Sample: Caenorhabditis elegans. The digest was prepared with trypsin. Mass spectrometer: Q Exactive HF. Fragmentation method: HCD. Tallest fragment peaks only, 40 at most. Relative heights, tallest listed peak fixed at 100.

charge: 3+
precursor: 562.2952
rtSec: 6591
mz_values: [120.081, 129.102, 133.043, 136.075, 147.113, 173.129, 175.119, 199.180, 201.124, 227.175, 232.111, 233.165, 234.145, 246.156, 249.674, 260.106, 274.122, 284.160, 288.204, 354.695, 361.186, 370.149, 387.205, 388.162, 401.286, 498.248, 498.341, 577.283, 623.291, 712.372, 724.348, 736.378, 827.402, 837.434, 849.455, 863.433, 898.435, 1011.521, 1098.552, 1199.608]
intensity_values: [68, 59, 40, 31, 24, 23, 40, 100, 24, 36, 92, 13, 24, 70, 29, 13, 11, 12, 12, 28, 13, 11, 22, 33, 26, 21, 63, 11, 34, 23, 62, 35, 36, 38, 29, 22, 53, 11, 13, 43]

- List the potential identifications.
  ILC(+57.02)VTSLADTLHDAR, probability 99%

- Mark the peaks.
  175.119 y1 +R; 246.156 y2 +A; 361.186 y3 +D; 498.248 y4 +H; 712.372 y6 +TL; 827.402 y7 +D; 898.435 y8 +A; 1011.521 y9 +L; 1098.552 y10 +S; 1199.608 y11 +T; 227.175 b2 +IL; 387.205 b3 +C(+57.02); 199.180 a2; 133.043 Imm-C(cam)
Probable second peptide in the scan: DNGKHALIIFDDLSK [z=3] - 147.113 y1; 234.145 y2; 577.283 y5; 623.291 b6; 724.348 y6; 736.378 b7; 837.434 y7; 849.455 b8